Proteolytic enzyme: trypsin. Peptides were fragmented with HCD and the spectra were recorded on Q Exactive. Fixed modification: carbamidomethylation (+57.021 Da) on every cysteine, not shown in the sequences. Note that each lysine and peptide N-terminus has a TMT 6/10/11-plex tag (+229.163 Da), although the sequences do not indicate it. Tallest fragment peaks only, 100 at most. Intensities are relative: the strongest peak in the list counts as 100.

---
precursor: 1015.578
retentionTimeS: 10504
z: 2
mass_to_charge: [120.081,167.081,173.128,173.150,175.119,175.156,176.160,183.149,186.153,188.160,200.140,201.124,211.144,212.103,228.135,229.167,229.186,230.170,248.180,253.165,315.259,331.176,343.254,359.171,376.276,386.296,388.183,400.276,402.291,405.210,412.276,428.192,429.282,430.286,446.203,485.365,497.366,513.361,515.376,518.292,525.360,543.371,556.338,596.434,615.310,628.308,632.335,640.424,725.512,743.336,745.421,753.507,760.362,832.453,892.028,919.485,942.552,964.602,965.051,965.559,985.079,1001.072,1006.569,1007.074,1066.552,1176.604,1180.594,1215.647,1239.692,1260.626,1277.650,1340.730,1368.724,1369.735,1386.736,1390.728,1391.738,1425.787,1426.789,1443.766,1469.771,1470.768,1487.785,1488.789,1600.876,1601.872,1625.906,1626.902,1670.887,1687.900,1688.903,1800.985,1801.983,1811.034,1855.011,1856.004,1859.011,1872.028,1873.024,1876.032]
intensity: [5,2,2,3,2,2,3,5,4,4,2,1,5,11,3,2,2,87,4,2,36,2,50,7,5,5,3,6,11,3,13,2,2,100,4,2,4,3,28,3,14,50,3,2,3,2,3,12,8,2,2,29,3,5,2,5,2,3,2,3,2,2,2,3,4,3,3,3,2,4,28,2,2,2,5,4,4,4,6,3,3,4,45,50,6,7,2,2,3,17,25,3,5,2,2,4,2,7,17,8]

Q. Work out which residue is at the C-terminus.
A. Threonine (T)

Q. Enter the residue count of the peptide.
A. The peptide is 16 residues long.

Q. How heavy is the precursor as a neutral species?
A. Neutral mass: 2029.141 Da; formula: (m/z − 1.00728) × 2.

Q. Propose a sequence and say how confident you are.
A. ISLPLPNFSSLNLRET
Confidence: 99%

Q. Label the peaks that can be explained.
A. 120.081 [Imm-F] | 173.128 [internal SL-28] | 183.149 [internal LP-28] | 200.140 [internal LN-28] | 201.124 [internal SL] | 211.144 [internal LP] | 212.103 [internal PN] | 228.135 [internal LN] | 230.170 [cleaved tag] | 315.259 [a1] | 343.254 [b1] | 359.171 [internal PNF] | 388.183 [y3-17] | 402.291 [a2] | 405.210 [y3] | 412.276 [b2-18] | 430.286 [b2] | 446.203 [internal PNFS] | 515.376 [a3] | 518.292 [y4] | 525.360 [b3-18] | 543.371 [b3] | 615.310 [y5-17] | 632.335 [y5] | 640.424 [b4] | 725.512 [a5] | 745.421 [y6] | 753.507 [b5] | 832.453 [y7] | 919.485 [y8] | 964.602 [b7] | 1006.569 [precursor-18^2] | 1007.074 [precursor-17^2] | 1066.552 [y9] | 1180.594 [y10] | 1260.626 [y11-17] | 1277.650 [y11] | 1390.728 [y12] | 1391.738 [y12 isotope] | 1469.771 [y13-18] | 1470.768 [y13-17] | 1487.785 [y13] | 1488.789 [y13 isotope] | 1600.876 [y14] | 1601.872 [y14 isotope] | 1670.887 [y15-17] | 1687.900 [y15] | 1688.903 [y15 isotope]

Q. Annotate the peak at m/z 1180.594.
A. m/z 1180.594 is y10: the last 10 residues (NFSSLNLRET), charge 1+.

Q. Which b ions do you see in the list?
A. b1, b2, b3, b4, b5 and b7.

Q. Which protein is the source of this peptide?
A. Vimentin (VIM, P08670), residues 411 to 426.

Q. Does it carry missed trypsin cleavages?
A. The sequence shows 1: after R14.